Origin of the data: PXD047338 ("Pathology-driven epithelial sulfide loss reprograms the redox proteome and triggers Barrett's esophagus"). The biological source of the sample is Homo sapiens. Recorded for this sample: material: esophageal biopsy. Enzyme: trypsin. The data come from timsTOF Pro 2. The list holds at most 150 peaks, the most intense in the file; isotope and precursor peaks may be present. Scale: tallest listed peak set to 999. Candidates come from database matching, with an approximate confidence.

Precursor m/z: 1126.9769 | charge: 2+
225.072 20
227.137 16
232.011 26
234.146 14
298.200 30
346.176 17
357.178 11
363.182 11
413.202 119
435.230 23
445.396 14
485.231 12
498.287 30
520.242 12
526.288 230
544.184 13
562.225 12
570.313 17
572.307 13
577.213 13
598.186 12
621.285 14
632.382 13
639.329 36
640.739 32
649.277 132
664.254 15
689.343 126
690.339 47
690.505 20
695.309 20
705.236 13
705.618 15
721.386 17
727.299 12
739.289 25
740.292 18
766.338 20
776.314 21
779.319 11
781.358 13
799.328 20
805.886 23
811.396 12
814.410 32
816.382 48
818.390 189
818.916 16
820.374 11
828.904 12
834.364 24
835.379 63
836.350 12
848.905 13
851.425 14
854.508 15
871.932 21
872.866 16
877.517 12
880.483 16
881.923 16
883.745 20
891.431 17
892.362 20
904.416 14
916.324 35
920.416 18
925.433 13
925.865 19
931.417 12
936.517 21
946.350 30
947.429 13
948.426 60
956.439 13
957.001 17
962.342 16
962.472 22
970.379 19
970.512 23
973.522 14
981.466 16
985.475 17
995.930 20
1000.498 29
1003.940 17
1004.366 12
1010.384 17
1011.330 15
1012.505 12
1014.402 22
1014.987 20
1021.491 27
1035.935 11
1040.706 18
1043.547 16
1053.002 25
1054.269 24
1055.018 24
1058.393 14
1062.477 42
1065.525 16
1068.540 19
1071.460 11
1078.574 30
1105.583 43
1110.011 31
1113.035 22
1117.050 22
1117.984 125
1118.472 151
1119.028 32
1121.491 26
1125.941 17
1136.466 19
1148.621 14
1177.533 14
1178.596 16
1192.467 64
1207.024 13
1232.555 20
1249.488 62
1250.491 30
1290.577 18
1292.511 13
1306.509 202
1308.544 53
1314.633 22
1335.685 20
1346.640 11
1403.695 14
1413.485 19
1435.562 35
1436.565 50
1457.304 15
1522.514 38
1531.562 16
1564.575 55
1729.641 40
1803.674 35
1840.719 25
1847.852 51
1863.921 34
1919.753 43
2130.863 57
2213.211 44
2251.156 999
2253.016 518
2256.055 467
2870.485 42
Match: [Acetyl]-ALADLYEEGGGGGGEGEDNADSK
Conf.: 90%
Formula: C91H137N25O42
Precursor error: +1.8 ppm
Explained intensity: 26%
Order taken from the database: A1-L2, A3-D4, G14-E17, D18-D21, S22-K23
Identified fragments:
526.288 b5
1306.509 y15
818.390 b7
1118.472 parent-NH3²⁺
649.277 y6
689.343 b6
1117.984 parent-H2O²⁺
413.202 b4
1192.467 y13
1249.488 y14
1564.575 y17
1436.565 y16 iso1
1435.562 y16
1250.491 y14 iso1
498.287 a5
1840.719 y19
1232.555 b13
227.137 b2
234.146 y2
947.429 b8
1004.366 y10-NH3